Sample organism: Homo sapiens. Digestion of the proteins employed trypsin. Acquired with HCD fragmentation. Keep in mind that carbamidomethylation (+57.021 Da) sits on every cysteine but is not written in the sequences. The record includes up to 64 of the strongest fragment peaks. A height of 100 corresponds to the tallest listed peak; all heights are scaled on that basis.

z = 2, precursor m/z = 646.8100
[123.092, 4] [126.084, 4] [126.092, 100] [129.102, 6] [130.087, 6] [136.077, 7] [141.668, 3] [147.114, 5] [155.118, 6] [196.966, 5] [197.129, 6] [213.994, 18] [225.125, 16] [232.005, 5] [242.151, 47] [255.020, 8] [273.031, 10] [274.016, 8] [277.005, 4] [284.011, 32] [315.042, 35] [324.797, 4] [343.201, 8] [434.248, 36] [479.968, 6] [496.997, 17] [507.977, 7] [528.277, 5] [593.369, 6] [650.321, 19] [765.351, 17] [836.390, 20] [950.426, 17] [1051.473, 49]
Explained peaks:
| m/z | ion |
|---|---|
| 1051.473 | y10 |
| 242.151 | b2 |
| 434.248 | y4 |
| 836.390 | y8 |
| 650.321 | y6 |
| 950.426 | y9 |
| 765.351 | y7 |
| 225.125 | b2-NH3 |
| 343.201 | b3 |
| 129.102 | y1-H2O |
| 130.087 | y1-NH3 |
| 147.114 | y1 |
| 528.277 | b5 |
Putative peptide: (ac)-AKTNADTDGMVK
P(correct): 90%
Alternatives: none close
PTMs: acetylation on the N-terminus
Chemical formula: C52H89N15O21S
Monoisotopic mass: 1291.6078 Da
Error: -1.8 ppm
Explained intensity: 46%
Protein: Dihydrolipoyl dehydrogenase, mitochondrial (DLD, P09622)
Protein's organism: Homo sapiens